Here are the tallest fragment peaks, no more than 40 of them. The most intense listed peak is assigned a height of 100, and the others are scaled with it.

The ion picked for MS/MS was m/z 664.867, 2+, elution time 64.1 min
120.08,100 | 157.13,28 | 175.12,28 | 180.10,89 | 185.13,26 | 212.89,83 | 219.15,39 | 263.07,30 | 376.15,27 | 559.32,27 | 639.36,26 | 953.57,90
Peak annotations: y1 +R = 175.12, y5 = 559.32, y9 = 953.57, b3 +IM[Oxidation]D = 376.15
Top hit: IM[Oxidation]DPAIISPTVR
Est. probability: 90%
Not ruled out: none in contention
PTMs: oxidation on M2; Theoretical neutral mass: 1327.7170 Da; Backbone bonds with an ion: 3 of 11; Residues whose order the peaks leave open: I1-D3, P4-I7, S8-V11

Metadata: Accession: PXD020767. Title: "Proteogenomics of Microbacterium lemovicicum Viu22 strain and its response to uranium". Source organism: Microbacterium sp. LEw-1055. Experimental condition: strain: Viu22. Proteins were digested with trypsin. Measurements were performed with Q Exactive HF as the instrument.